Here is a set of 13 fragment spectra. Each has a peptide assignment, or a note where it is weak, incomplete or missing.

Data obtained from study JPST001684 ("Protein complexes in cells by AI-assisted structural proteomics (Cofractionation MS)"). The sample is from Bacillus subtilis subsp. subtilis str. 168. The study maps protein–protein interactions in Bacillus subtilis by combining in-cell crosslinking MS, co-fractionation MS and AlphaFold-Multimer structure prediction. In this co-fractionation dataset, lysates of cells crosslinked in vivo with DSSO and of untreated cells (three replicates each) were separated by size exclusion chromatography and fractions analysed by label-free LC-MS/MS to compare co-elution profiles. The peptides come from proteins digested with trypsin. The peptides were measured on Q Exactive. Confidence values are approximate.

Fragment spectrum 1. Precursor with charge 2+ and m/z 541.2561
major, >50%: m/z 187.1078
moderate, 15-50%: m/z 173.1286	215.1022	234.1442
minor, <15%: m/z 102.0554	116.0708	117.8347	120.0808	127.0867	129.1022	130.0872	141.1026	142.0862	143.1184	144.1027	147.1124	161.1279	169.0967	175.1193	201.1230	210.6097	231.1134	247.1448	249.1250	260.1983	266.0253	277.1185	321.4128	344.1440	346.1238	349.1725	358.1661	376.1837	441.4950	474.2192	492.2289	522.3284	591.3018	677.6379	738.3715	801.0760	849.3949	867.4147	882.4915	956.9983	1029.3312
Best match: DVEFVE(me)DSK
Probability correct: 85%
Could also be: none of these - 15%
Modifications: methylation on E6 | Mass error: +0.1 ppm | Share of listed intensity explained: 63% | Bonds covered: 7 of 8
Peak assignments: 102.0554 [imm E], 120.0808 [imm F], 129.1022 [y1-18], 130.0872 [y1-17], 147.1124 [y1], 187.1078 [a2], 215.1022 [b2], 234.1442 [y2], 247.1448 [int(FV)], 249.1250 [int(EF-28)], 277.1185 [int(EF)], 344.1440 [b3], 346.1238 [int(E(me)DS)], 349.1725 [y3], 376.1837 [int(VEF)], 474.2192 [y4-18], 492.2289 [y4], 591.3018 [y5], 738.3715 [y6], 849.3949 [y7-18], 867.4147 [y7]

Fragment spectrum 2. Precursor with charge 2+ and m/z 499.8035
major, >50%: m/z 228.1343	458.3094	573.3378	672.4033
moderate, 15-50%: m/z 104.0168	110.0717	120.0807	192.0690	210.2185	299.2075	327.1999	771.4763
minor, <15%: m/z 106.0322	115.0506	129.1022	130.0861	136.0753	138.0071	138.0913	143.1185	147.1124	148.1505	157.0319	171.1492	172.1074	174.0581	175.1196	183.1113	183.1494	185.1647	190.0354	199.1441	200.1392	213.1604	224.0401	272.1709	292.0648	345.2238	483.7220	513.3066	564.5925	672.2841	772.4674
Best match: GGLVVDIGVR(me)
Probability correct: 70%
Could also be: none of these - 30%
Peak assignments: 115.0506 [b2], 171.1492 [int(VV-28)], 172.1074 [y1-17], 185.1647 [int(LV-28)], 199.1441 [int(VV)], 200.1392 [a3], 213.1604 [int(LV)], 228.1343 [b3], 299.2075 [a4], 327.1999 [b4], 345.2238 [y3], 458.3094 [y4], 573.3378 [y5], 672.4033 [y6], 771.4763 [y7]

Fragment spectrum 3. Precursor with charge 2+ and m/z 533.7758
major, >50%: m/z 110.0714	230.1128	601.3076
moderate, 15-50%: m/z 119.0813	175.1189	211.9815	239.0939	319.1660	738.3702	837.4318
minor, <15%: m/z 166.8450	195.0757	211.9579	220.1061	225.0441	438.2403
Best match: TQVHPWE(me)R
Probability correct: 85%
Could also be: none of these - 15%
Modifications: methylation on E7 | Mass error: +1.4 ppm | Share of listed intensity explained: 67% | Bonds covered: 4 of 7
Peak assignments: 110.0714 [imm H], 175.1189 [y1], 230.1128 [b2], 601.3076 [y4], 738.3702 [y5], 837.4318 [y6]

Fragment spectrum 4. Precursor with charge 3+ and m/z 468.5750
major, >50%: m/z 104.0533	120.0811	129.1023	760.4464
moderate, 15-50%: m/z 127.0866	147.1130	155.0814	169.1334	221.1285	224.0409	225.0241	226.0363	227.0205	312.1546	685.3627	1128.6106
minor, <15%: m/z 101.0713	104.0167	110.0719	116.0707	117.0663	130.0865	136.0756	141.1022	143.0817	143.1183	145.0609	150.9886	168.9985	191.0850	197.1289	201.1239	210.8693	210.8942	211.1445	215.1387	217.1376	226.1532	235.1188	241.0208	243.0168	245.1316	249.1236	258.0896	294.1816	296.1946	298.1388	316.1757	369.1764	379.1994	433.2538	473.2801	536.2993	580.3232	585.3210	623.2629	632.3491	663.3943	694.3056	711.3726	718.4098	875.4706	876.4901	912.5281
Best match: GSMGPVDPNRVFK
Probability correct: 99%
Modifications: none | Mass error: +0.3 ppm | Share of listed intensity explained: 55% | Bonds covered: 9 of 12
Peak assignments: 104.0533 [imm M], 117.0663 [a2], 120.0811 [imm F], 127.0866 [int(GP-28)], 129.1023 [y1-18], 130.0865 [y1-17], 145.0609 [b2], 147.1130 [y1], 155.0814 [int(GP)], 197.1289 [y3(2+)], 258.0896 [b3-18], 294.1816 [y2], 312.1546 [int(PVD)], 369.1764 [int(GPVD)], 536.2993 [y9(2+)], 663.3943 [y5], 760.4464 [y6], 875.4706 [y7], 1128.6106 [y10]

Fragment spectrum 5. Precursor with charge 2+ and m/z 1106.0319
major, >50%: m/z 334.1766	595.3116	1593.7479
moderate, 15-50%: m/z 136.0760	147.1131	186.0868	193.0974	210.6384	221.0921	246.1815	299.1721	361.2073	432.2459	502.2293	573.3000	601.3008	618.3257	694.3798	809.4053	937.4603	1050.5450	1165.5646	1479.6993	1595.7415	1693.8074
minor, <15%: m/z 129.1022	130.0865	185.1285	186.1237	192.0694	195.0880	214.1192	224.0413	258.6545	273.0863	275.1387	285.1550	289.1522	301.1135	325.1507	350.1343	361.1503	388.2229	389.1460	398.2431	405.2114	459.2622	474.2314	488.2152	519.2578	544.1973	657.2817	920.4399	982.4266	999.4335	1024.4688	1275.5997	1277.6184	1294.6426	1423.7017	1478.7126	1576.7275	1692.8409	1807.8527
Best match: GYLANVNGQQ(deam)DIQDVYADVK
Probability correct: 40%
Could also be: GYLANVNGQ(deam)QDIQDVYADVK - 35%; GYLANVN(deam)GQQDIQDVYADVK - 20%
Peak assignments, assuming the first: 129.1022 [y1-18], 130.0865 [y1-17], 136.0760 [imm Y], 147.1131 [y1], 185.1285 [int(LA)], 186.0868 [int(AN)], 186.1237 [int(NV-28)], 193.0974 [a2], 214.1192 [int(NV)], 221.0921 [b2], 246.1815 [y2], 285.1550 [int(ANV)], 299.1721 [int(LAN)], 334.1766 [b3], 350.1343 [int(YAD)], 361.2073 [y3], 398.2431 [int(LANV)], 405.2114 [b4], 432.2459 [y4], 502.2293 [b5-17], 519.2578 [b5], 595.3116 [y5], 601.3008 [b6-17], 618.3257 [b6], 694.3798 [y6], 809.4053 [y7], 920.4399 [y8-17], 937.4603 [y8], 1050.5450 [y9], 1165.5646 [y10], 1479.6993 [y13], 1576.7275 [y14-17], 1593.7479 [y14]

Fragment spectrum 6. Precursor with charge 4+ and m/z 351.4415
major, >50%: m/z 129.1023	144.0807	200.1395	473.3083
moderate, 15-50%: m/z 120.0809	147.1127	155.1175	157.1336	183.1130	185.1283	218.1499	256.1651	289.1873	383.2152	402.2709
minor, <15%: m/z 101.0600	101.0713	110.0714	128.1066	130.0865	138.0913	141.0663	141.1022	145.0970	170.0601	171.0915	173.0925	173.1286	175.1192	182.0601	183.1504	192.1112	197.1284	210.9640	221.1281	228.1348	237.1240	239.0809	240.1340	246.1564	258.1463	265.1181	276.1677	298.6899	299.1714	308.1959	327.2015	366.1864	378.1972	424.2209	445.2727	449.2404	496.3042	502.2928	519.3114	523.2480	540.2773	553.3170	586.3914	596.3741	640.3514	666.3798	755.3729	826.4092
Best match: TFKVTADSGIHAR
Probability correct: 90%
Modifications: none | Mass error: +0.3 ppm | Share of listed intensity explained: 14% | Bonds covered: 8 of 12
Peak assignments: 110.0714 [imm H], 120.0809 [imm F], 175.1192 [y1], 192.1112 [y3(2+)], 221.1281 [a2], 246.1564 [y2], 366.1864 [y3-17], 378.1972 [y7(2+)], 383.2152 [y3], 496.3042 [y4], 553.3170 [y5], 640.3514 [y6], 755.3729 [y7], 826.4092 [y8]

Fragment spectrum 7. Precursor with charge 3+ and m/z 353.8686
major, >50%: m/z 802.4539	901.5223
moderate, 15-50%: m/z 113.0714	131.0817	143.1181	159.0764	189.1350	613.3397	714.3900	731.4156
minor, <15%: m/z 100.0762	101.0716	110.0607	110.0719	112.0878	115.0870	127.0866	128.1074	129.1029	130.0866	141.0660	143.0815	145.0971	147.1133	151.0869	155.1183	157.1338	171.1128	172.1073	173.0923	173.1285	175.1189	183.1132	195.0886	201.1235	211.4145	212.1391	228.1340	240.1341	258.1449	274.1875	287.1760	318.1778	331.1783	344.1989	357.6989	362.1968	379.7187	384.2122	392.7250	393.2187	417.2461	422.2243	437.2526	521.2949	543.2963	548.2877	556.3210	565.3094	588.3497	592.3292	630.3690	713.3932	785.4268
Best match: GTVATGRVER(me)
Probability correct: 50%
Could also be: GTVATGRVE(me)R - 40%
Peak assignments, assuming the first: 112.0878 [imm R-17], 131.0817 [a2], 141.0660 [b2-18], 143.1181 [int(VA-28)], 145.0971 [int(AT-28)], 159.0764 [b2], 171.1128 [int(VA)], 172.1073 [y1-17], 173.0923 [int(AT)], 173.1285 [int(TV-28)], 183.1132 [int(TV-18)], 189.1350 [y1], 201.1235 [int(TV)], 240.1341 [b3-18], 258.1449 [b3], 287.1760 [y4(2+)], 318.1778 [y2], 357.6989 [y6-17(2+)], 392.7250 [y7-18(2+)], 393.2187 [y7-17(2+)], 417.2461 [y3], 556.3210 [y4-17], 613.3397 [y5-17], 630.3690 [y5], 714.3900 [y6-17], 731.4156 [y6], 785.4268 [y7-17], 802.4539 [y7], 901.5223 [y8]

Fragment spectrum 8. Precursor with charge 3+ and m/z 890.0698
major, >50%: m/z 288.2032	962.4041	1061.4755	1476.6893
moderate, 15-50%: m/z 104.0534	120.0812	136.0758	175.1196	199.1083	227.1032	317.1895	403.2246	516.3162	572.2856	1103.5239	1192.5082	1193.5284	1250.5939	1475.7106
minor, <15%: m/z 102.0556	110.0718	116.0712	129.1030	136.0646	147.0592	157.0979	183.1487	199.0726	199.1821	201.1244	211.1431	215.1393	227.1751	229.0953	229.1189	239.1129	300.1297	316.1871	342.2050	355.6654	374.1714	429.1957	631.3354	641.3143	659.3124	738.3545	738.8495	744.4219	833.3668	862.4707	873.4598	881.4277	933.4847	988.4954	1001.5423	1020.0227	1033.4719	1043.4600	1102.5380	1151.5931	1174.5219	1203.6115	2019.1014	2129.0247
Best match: HTSFVSC[+71.0371]EVMPEFN[+0.9840]DEIDIDIR
Probability correct: 90%
Peak assignments: 102.0556 [imm E], 104.0534 [imm M], 110.0718 [imm H], 120.0812 [imm F], 175.1196 [y1], 199.1083 [int(PE-28)], 201.1244 [int(EV-28)], 227.1032 [int(PE)], 229.1189 [int(EV)], 239.1129 [b2], 288.2032 [y2], 342.2050 [int(IDI)], 374.1714 [int(PEF)], 403.2246 [y3], 516.3162 [y4], 572.2856 [b5], 631.3354 [y5], 641.3143 [b6-18], 659.3124 [b6], 738.8495 [y12(2+)], 744.4219 [y6], 833.3668 [b7], 873.4598 [y7], 962.4041 [b8], 988.4954 [y8], 1033.4719 [a9], 1043.4600 [b9-18], 1061.4755 [b9], 1103.5239 [y9], 1174.5219 [b10-18], 1192.5082 [b10], 1250.5939 [y10], 1476.6893 [y12]

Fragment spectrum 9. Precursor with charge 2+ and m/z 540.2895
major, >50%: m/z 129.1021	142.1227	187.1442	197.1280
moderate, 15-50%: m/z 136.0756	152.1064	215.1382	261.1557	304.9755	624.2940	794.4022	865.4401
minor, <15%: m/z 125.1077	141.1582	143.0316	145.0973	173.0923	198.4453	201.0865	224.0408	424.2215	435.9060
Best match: LTAGIGE(me)YNK
Probability correct: 85%
Could also be: none of these - 15%
Modifications: methylation on E7 | Mass error: -1.3 ppm | Share of listed intensity explained: 74% | Bonds covered: 5 of 9
Peak assignments: 129.1021 [y1-18], 136.0756 [imm Y], 145.0973 [int(TA-28)], 173.0923 [int(TA)], 187.1442 [a2], 197.1280 [b2-18], 201.0865 [int(GE(me))], 215.1382 [b2], 261.1557 [y2], 424.2215 [y3], 624.2940 [y5], 794.4022 [y7], 865.4401 [y8]

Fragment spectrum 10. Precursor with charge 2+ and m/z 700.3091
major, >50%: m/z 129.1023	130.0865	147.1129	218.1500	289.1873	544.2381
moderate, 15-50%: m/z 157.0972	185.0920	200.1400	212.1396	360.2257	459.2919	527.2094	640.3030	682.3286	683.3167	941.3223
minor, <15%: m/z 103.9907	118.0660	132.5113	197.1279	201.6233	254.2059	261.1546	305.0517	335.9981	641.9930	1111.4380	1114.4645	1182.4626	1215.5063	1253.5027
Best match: SPTC(pam)TDQDVAAAK with a sodium ion in place of a proton (+21.982 Da); the site is not settled
Probability correct: 35%
Could also be: none of these - 65%
Peak assignments: 129.1023 [y1-18], 130.0865 [y1-17], 147.1129 [y1], 157.0972 [a2], 185.0920 [b2], 200.1400 [y2-18], 218.1500 [y2], 289.1873 [y3], 360.2257 [y4], 459.2919 [y5], 941.3223 [b8], 1111.4380 [b10], 1114.4645 [y10], 1182.4626 [b11], 1215.5063 [y11], 1253.5027 [b12]

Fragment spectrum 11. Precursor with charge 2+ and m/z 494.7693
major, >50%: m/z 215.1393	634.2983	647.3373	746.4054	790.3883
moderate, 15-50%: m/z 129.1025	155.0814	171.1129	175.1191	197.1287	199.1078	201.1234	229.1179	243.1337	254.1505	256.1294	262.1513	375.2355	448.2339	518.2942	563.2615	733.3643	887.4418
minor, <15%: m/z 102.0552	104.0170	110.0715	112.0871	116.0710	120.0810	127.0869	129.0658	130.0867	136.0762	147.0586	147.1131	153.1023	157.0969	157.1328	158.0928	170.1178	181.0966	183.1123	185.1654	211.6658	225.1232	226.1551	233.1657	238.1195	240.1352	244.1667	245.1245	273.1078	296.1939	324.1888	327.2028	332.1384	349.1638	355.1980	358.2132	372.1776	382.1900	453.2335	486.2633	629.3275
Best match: EIVEE(me)ISR
Probability correct: 90%
Modifications: methylation on E5 | Mass error: +0.4 ppm | Share of listed intensity explained: 45% | Bonds covered: 6 of 7
Peak assignments: 102.0552 [a1], 112.0871 [imm R-17], 158.0928 [y1-17], 175.1191 [y1], 183.1123 [int(IS-18)], 201.1234 [int(IS)], 215.1393 [a2], 225.1232 [b2-18], 229.1179 [int(VE)], 243.1337 [b2], 245.1245 [y2-17], 262.1513 [y2], 273.1078 [int(EE(me))], 324.1888 [b3-18], 358.2132 [y3-17], 372.1776 [int(VEE(me))], 375.2355 [y3], 453.2335 [b4-18], 518.2942 [y4], 629.3275 [y5-18], 647.3373 [y5], 746.4054 [y6]

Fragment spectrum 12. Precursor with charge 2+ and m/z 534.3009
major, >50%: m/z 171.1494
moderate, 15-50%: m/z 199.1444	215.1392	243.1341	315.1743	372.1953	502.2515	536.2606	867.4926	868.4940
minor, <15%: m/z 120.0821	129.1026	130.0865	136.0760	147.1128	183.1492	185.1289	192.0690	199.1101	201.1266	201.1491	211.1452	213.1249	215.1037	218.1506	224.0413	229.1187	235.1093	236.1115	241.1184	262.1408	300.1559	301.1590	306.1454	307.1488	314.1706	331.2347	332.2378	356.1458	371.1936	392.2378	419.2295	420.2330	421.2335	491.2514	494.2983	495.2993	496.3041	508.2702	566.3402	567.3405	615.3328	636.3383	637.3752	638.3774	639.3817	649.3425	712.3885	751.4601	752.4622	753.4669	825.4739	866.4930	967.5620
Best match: LELPIPE(me)DK
Probability correct: 85%
Could also be: none of these - 15%
Modifications: methylation on E7 | Mass error: -3.5 ppm | Share of listed intensity explained: 20% | Bonds covered: 6 of 8
Peak assignments: 129.1026 [y1-18], 130.0865 [y1-17], 147.1128 [y1], 215.1392 [a2], 243.1341 [b2], 262.1408 [y2], 502.2515 [y4], 615.3328 [y5], 712.3885 [y6], 825.4739 [y7]

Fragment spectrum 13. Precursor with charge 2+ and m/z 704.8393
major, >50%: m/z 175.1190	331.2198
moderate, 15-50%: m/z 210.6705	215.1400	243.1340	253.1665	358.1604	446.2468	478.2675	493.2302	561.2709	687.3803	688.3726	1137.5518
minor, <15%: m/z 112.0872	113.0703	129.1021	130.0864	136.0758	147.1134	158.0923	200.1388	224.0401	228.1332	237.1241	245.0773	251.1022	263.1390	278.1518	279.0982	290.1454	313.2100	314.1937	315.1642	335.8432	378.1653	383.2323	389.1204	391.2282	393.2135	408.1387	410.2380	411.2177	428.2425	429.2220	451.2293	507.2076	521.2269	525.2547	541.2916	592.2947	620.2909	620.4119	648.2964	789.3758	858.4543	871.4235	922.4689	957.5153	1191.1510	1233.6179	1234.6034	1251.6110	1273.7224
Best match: IEDYVVEN(deam)DRR
Probability correct: 99%
Modifications: deamidation on N8 | Mass error: +0.7 ppm | Share of listed intensity explained: 59% | Bonds covered: 9 of 10
Peak assignments: 112.0872 [imm R-17], 136.0758 [imm Y], 158.0923 [y1-17], 175.1190 [y1], 215.1400 [a2], 243.1340 [b2], 245.0773 [int(ED)], 251.1022 [int(DY-28)], 263.1390 [int(YV)], 279.0982 [int(DY)], 313.2100 [y2-18], 314.1937 [y2-17], 331.2198 [y2], 358.1604 [b3], 378.1653 [int(DYV)], 408.1387 [int(EDY)], 429.2220 [y3-17], 446.2468 [y3], 493.2302 [a4], 507.2076 [int(EDYV)], 521.2269 [b4], 561.2709 [y4], 592.2947 [a5], 620.2909 [b5], 648.2964 [y10(2+)], 871.4235 [y7-17]